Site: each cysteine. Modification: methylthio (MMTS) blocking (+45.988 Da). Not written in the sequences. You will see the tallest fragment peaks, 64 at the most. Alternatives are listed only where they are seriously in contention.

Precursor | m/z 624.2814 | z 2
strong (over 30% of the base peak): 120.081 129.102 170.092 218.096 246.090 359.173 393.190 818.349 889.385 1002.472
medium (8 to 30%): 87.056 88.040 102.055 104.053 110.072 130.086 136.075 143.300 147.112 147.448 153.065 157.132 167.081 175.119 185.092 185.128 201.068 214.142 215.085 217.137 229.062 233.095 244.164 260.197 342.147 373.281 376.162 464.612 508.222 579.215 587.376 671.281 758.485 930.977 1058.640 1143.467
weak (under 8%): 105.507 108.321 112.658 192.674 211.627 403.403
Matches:
#1 NMIAFYDMSR (99%)
Mods: none; Calculated monoisotopic mass: 1246.5475 Da; Backbone bonds with an ion: 7 of 9; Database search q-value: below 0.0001; Source protein: H(+)-transporting two-sector ATPase (LOC103507511, A0A1S3CY29); Position in protein: 541-550; Protein's organism: Diaphorina citri; Order taken from the database: N1-M2, M8-S9
Annotation:
- a1, 87.056
- immonium D, 88.040
- immonium M, 104.053
- immonium F, 120.081
- immonium Y, 136.075
- int IA-CO, 157.132
- y1, 175.119
- int IA, 185.128
- a2, 218.096
- b2-NH3, 229.062
- b2, 246.090
- b3-NH3, 342.147
- b3, 359.173
- y3-NH3, 376.162
- y3, 393.190
- y4, 508.222
- y5, 671.281
- y6, 818.349
- y7, 889.385
- y8, 1002.472

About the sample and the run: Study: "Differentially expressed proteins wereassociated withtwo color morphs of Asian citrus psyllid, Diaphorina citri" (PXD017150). Sample species: Diaphorina citri. Proteolysis was carried out with trypsin. Instrument used: Q Exactive.